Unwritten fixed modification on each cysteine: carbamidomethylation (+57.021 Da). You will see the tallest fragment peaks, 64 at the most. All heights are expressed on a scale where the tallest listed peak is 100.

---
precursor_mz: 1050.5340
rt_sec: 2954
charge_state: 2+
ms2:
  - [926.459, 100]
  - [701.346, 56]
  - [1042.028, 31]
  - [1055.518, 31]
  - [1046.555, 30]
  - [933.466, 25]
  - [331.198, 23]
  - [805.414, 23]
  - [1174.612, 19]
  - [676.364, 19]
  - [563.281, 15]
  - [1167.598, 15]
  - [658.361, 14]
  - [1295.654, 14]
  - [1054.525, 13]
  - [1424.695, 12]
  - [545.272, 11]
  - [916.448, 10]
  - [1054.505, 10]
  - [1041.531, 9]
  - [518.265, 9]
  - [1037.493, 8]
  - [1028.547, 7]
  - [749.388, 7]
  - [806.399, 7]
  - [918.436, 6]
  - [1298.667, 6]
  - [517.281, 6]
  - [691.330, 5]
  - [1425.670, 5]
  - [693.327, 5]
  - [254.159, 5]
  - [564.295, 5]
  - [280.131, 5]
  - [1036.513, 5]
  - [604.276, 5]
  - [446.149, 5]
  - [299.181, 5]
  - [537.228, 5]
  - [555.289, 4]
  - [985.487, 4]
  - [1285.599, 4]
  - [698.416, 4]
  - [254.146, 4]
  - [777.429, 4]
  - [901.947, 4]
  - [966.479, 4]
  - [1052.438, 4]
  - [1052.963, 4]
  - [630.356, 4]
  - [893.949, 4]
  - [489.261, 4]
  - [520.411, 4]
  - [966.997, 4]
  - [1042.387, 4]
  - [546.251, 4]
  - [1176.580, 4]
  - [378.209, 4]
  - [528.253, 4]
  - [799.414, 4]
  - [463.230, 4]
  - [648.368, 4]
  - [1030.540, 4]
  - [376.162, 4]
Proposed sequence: IGQYTIEQIQPQPDGTPSK
Confidence: firm
Molecular formula: C92H146N24O32; Monoisotopic mass: 2099.0535 Da; Precursor error: -0.0 ppm; Bond coverage: 9 of 18; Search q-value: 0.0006
Peak assignments:
- 331.20: y3
- 489.26: y5
- 701.35: y7
- 926.46: y9
- 1054.53: y10
- 1167.60: y11
- 1295.65: y12
- 1424.70: y13
- 563.28: b5
- 676.36: b6
- 805.41: b7
- 933.47: b8
- 1046.56: b9
- 1174.61: b10
- 1036.51: y10-H2O
- 1037.49: y10-NH3
- 985.49: y18-NH3(2+)
- 545.27: b5-H2O
- 546.25: b5-NH3
- 658.36: b6-H2O
- 916.45: b8-NH3
- 1028.55: b9-H2O
- 648.37: a6
- 1041.53: p-H2O(2+)
- 1042.03: p-NH3(2+)

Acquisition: This one is from Adineta vaga. Proteolytic enzyme: trypsin. The mass spectrometer used for acquisition was timsTOF Pro.